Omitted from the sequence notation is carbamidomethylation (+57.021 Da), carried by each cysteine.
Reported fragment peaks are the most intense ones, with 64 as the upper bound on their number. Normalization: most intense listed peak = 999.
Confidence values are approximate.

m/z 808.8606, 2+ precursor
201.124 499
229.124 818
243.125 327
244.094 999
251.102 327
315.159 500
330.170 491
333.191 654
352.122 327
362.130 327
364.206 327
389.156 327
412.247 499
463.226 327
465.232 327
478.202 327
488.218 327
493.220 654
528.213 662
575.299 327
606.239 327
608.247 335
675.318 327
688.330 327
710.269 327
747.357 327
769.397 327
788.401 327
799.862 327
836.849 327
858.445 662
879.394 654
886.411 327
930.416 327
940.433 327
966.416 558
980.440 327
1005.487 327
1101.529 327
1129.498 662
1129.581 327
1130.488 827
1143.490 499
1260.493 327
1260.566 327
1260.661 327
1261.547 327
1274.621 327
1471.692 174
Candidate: GADIMYSGTIDCWK [confident, 99%]
Modified residues: only the fixed ones; Calculated monoisotopic mass: 1615.7011 Da; Precursor error: +3.5 ppm; Matched intensity: 25%; Bond coverage: 7 of 13; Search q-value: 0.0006; Observed mass: 1615.707 Da; Residues the ladder does not order: G1-D3, I4-M5, G8-I10, W13-K14
Fragment assignments:
ion	m/z
b3	244.09
y2	333.19
b5	488.22
y3	493.22
y4	608.25
p-H2O^2+	799.86
y7	879.39
y8	966.42
y9	1129.50

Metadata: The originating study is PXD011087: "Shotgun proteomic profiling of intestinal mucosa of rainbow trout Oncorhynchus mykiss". Source organism: Oncorhynchus mykiss. Sample conditions: material: posterior intestinal mucosa; treatment: Yersinia ruckeri biotype 1 (CSF007-82) bath exposure; time: 3 days post exposure; extract: FASP tryptic digest. The protease used was trypsin. The instrument in this experiment was TripleTOF 5600.